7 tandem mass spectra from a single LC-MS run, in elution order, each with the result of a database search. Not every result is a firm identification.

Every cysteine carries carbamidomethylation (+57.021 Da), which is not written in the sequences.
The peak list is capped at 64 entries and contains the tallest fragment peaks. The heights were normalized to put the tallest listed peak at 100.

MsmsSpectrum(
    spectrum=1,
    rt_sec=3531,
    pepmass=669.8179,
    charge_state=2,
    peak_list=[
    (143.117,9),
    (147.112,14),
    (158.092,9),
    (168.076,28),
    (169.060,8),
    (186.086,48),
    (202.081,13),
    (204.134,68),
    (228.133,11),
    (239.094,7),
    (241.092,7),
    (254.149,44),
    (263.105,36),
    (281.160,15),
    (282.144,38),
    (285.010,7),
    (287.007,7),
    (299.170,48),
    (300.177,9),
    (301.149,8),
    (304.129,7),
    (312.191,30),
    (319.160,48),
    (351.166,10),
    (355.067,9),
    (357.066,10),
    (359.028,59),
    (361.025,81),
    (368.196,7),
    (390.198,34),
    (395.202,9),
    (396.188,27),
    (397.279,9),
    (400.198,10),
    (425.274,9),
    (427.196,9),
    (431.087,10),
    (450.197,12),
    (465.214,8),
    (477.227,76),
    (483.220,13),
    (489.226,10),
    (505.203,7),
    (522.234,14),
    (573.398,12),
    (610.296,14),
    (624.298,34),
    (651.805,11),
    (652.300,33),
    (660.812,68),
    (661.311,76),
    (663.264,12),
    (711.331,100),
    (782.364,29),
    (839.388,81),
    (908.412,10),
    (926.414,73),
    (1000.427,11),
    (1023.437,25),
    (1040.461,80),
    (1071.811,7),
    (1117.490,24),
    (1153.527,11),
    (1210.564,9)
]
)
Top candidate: QGINSGASFSADGK
Est. probability: 99%
Close rivals: none found
Modified residues: none
Elemental formula: C55H87N17O22
Error: +0.1 ppm
From protein: Tol-Pal system protein TolB (tolB, Q6MRB2)
Fragment ions: 147.112 [y1+] | 204.134 [y2+] | 319.160 [y3+] | 390.198 [y4+] | 477.227 [y5+] | 624.298 [y6+] | 711.331 [y7+] | 782.364 [y8+] | 839.388 [y9+] | 926.414 [y10+] | 1040.461 [y11+] | 1153.527 [y12+] | 1210.564 [y13+] | 186.086 [b2+] | 299.170 [b3+] | 301.149 [y3-H2O+] | 908.412 [y10-H2O+] | 1023.437 [y11-NH3+] | 168.076 [b2-H2O+] | 169.060 [b2-NH3+] | 281.160 [b3-H2O+] | 282.144 [b3-NH3+] | 395.202 [b4-H2O+] | 396.188 [b4-NH3+] | 483.220 [b5-NH3+] | 610.296 [b7-H2O+] | 1117.490 [b12-H2O+] | 158.092 [a2+] | 660.812 [prec-H2O++] | 661.311 [prec-NH3++] | 202.081 [int. NS] | 228.133 [int. IN]

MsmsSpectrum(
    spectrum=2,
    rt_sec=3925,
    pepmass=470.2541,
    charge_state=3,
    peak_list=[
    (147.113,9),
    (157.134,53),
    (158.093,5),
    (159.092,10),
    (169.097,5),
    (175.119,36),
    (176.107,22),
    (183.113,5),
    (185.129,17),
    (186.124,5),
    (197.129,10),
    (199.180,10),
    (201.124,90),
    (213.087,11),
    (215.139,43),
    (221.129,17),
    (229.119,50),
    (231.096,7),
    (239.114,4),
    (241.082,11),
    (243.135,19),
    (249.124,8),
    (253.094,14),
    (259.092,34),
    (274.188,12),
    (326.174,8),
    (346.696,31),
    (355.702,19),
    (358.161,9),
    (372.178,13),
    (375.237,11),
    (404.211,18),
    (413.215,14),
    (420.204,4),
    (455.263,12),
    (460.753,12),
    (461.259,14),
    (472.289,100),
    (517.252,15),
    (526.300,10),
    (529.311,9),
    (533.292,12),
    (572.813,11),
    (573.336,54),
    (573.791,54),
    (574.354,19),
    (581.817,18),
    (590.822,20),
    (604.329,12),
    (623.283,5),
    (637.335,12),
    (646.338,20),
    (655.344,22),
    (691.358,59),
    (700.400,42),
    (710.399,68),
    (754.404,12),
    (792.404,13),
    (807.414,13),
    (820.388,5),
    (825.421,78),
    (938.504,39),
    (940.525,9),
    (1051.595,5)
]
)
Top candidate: VEEIIDHTPTVR
Est. probability: 99%
Close rivals: none found
Modified residues: none
Elemental formula: C61H101N17O21
Error: +3.3 ppm
From protein: Phenol 2-monooxygenase (B9G79_07045, A0A1Z3N7A6)
Fragment ions: 175.119 [y1+] | 274.188 [y2+] | 375.237 [y3+] | 472.289 [y4+] | 573.336 [y5+] | 710.399 [y6+] | 355.702 [y6++] | 825.421 [y7+] | 413.215 [y7++] | 938.504 [y8+] | 1051.595 [y9+] | 526.300 [y9++] | 590.822 [y10++] | 655.344 [y11++] | 229.119 [b2+] | 358.161 [b3+] | 158.093 [y1-NH3+] | 455.263 [y4-NH3+] | 346.696 [y6-H2O++] | 807.414 [y7-H2O+] | 404.211 [y7-H2O++] | 460.753 [y8-H2O++] | 581.817 [y10-H2O++] | 646.338 [y11-H2O++] | 201.124 [a2+] | 215.139 [int. EI-CO] | 239.114 [int. HT] | 241.082 [int. EE-H2O] | 243.135 [int. EI] | 253.094 [int. DH] | 259.092 [int. EE] | 372.178 [int. EEI] | 461.259 [y8-H2O++ 13C]

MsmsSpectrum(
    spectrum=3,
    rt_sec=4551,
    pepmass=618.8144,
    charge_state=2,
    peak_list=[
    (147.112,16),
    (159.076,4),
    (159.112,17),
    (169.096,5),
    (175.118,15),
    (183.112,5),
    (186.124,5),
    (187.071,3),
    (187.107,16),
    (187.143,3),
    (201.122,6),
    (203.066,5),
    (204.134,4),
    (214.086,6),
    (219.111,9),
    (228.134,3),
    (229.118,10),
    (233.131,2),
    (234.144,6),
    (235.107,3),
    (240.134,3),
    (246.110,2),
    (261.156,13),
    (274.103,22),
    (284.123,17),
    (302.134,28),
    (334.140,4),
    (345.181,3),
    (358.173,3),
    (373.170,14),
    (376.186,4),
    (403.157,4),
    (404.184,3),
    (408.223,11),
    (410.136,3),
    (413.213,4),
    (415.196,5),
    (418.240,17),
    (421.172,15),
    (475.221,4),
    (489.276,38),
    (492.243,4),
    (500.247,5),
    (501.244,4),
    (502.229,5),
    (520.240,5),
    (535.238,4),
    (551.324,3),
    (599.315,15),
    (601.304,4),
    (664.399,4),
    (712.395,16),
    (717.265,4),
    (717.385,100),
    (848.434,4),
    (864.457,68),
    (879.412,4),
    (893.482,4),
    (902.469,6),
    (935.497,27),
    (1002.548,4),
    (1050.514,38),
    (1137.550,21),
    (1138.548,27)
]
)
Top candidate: VSDAFVEAGSVR
Est. probability: 99%
Close rivals: none found
Modified residues: none
Elemental formula: C53H85N15O19
Error: -0.3 ppm
From protein: FusA/NodT family protein (B9G79_14915, A0A1Z3NBA6)
Fragment ions: 175.118 [y1+] | 418.240 [y4+] | 489.276 [y5+] | 717.385 [y7+] | 864.457 [y8+] | 935.497 [y9+] | 1050.514 [y10+] | 1137.550 [y11+] | 187.107 [b2+] | 302.134 [b3+] | 373.170 [b4+] | 520.240 [b5+] | 169.096 [b2-H2O+] | 284.123 [b3-H2O+] | 502.229 [b5-H2O+] | 159.112 [a2+] | 492.243 [a5+] | 159.076 [int. DA-CO] | 187.071 [int. DA] | 201.122 [int. VE-CO] | 203.066 [int. SD] | 219.111 [int. AF] | 229.118 [int. VE] | 274.103 [int. SDA] | 334.140 [int. DAF] | 358.173 [int. FVE-H2O] | 376.186 [int. FVE] | 421.172 [int. SDAF] | 1138.548 [y11+ 13C]

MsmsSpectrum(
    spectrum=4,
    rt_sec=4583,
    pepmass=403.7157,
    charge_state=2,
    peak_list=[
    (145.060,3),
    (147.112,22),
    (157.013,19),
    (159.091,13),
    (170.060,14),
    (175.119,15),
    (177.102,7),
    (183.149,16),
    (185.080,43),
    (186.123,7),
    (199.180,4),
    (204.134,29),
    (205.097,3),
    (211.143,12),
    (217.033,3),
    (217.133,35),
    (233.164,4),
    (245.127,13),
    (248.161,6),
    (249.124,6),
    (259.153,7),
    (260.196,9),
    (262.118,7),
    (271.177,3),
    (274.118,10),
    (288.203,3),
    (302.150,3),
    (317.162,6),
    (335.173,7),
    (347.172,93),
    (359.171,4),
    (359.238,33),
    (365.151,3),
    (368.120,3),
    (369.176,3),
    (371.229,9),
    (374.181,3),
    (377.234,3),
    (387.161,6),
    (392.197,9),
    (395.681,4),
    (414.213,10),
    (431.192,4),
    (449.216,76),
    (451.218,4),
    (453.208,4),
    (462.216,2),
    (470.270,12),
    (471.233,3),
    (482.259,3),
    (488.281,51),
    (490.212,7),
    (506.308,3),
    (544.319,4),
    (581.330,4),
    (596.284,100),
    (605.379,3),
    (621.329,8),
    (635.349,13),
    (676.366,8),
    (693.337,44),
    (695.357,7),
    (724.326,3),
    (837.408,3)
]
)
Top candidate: LPFGGMGK
Est. probability: 99%
Close rivals: none found
Modified residues: none
Elemental formula: C37H59N9O9S
Error: +1.5 ppm
Fragment ions: 147.112 [y1+] | 204.134 [y2+] | 335.173 [y3+] | 392.197 [y4+] | 449.216 [y5+] | 596.284 [y6+] | 693.337 [y7+] | 347.172 [y7++] | 211.143 [b2+] | 186.123 [y2-H2O+] | 317.162 [y3-H2O+] | 183.149 [a2+] | 177.102 [int. FG-CO] | 205.097 [int. FG] | 217.133 [int. PF-CO] | 245.127 [int. PF] | 262.118 [int. FGG] | 302.150 [int. PFG] | 359.171 [int. PFGG] | 490.212 [int. PFGGM]

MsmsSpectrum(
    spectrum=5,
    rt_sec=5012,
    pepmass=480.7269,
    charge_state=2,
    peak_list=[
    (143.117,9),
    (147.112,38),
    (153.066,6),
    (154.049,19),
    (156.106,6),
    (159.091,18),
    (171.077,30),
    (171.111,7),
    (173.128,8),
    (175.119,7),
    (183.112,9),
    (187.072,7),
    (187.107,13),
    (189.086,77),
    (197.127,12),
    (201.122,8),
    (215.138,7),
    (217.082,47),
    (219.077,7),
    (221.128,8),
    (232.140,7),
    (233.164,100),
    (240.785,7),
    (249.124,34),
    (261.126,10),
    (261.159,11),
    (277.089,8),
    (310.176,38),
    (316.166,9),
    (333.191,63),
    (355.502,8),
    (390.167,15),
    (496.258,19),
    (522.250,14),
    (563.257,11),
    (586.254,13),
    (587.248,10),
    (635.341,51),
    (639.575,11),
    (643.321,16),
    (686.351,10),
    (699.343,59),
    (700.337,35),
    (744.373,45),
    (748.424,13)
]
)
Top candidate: SETFYWK
Est. probability: 99%
Close rivals: none found
Modified residues: none
Elemental formula: C47H61N9O13
Error: +0.4 ppm
From protein: Uncharacterized protein (Bd3440, Q6MHU6)
Fragment ions: 147.112 [y1+] | 333.191 [y2+] | 496.258 [y3+] | 643.321 [y4+] | 744.373 [y5+] | 217.082 [b2+] | 316.166 [y2-NH3+] | 189.086 [a2+] | 159.091 [immonium W]

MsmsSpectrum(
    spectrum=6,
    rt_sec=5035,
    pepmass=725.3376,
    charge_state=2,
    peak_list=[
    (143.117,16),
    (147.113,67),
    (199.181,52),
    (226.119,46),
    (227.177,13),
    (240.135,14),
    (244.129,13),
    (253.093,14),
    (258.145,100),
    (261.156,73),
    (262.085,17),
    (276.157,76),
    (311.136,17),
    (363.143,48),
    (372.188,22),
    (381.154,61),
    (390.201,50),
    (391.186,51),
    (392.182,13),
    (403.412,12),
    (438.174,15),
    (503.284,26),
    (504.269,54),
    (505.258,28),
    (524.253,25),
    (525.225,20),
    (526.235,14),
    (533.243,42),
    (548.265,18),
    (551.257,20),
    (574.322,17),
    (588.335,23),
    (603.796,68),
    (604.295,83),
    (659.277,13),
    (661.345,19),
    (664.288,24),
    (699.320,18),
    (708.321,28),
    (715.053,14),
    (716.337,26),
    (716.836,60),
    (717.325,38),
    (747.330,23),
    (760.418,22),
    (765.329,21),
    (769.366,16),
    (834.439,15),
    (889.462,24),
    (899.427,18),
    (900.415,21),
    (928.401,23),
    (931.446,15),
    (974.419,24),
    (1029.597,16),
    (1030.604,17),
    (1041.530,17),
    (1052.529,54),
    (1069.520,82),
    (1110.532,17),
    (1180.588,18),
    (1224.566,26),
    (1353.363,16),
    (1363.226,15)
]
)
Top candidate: ENHGLMTYLDEK
Est. probability: 99%
Close rivals: none found
Modified residues: none
Elemental formula: C62H96N16O22S
Error: +0.0 ppm
From protein: Murein peptide amidase A (B9G79_10155, A0A1Z3N8U8)
Fragment ions: 147.113 [y1+] | 276.157 [y2+] | 391.186 [y3+] | 504.269 [y4+] | 899.427 [y7+] | 1069.520 [y9+] | 603.796 [y10++] | 381.154 [b3+] | 438.174 [b4+] | 551.257 [b5+] | 392.182 [b7++] | 258.145 [y2-H2O+] | 363.143 [b3-H2O+] | 533.243 [b5-H2O+] | 664.288 [b6-H2O+] | 765.329 [b7-H2O+] | 928.401 [b8-H2O+] | 716.337 [prec-H2O++] | 716.836 [prec-NH3++] | 604.295 [y10++ 13C]

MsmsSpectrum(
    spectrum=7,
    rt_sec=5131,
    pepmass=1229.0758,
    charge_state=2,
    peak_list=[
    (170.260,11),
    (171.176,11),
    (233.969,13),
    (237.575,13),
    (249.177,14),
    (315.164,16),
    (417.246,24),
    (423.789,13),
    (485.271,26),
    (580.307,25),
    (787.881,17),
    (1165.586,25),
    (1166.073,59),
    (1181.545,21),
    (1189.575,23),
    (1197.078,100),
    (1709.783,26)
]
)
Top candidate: GLTNVTVGYHM[Oxidation]SPEM[Oxidation]EVYGNVK
Est. probability: 60%
Close rivals: another sequence or form, probability 40%
Fragment ions: 417.246 [y4+] | 580.307 [y5+] | 1181.545 [y10+] | 485.271 [b5+] | 1189.575 [b11+] | 1197.078 [prec-CH4SO++] | 315.164 [int. TNV]

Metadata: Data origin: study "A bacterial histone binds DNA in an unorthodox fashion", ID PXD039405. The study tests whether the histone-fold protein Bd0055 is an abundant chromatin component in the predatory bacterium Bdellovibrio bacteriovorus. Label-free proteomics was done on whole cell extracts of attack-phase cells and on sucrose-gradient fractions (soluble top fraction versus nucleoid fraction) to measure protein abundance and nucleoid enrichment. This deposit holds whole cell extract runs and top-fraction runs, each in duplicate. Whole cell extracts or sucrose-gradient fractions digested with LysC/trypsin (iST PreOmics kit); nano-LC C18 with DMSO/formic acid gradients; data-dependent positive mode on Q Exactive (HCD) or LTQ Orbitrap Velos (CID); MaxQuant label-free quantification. Digestion: trypsin. Fragment ions were generated by HCD.